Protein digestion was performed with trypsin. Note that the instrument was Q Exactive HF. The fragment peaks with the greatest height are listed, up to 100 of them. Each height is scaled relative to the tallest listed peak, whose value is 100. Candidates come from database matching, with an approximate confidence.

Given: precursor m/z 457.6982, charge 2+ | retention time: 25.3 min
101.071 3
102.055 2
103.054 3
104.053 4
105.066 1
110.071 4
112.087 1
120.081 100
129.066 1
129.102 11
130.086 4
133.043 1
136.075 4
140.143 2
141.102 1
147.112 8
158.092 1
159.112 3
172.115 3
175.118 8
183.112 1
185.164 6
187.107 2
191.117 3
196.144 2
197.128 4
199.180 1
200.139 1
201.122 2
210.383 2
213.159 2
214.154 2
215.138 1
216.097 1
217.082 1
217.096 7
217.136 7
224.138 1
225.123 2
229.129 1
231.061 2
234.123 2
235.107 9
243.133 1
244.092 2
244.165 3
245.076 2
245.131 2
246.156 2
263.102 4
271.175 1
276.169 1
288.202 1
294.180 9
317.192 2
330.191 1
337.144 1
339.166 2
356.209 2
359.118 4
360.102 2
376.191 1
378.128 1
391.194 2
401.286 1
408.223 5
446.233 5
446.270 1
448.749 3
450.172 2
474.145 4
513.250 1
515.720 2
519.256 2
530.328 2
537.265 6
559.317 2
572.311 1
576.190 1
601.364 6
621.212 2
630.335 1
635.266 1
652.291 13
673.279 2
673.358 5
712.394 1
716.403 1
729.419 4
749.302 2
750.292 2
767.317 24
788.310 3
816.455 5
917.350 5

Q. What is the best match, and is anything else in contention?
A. FDDENFK
Confidence: 99%
Not ruled out: none

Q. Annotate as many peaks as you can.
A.
ion	m/z
y1	147.112
y2	294.180
y3	408.223
y4	537.265
y5	652.291
y6	767.317
b2	263.102
b3	378.128
b5	621.212
y1-H2O	129.102
y1-NH3	130.086
y2-H2O	276.169
y3-NH3	391.194
y4-H2O	519.256
y5-NH3	635.266
y6-H2O	749.302
y6-NH3	750.292
a2	235.107
internal EN-CO	216.097
internal DE-CO	217.082
internal DD	231.061
internal EN	244.092
internal DE	245.076
internal DEN	359.118
internal DDE	360.102
internal DDEN	474.145
immonium E	102.055
immonium F	120.081
Further peaks fit a co-eluting peptide: MLVIEDC(+57.02)HNSR [z=3] - y1 175.118, b2 245.131, y3 376.191, y4 513.250, y5 673.279, y6 788.310, y7 917.350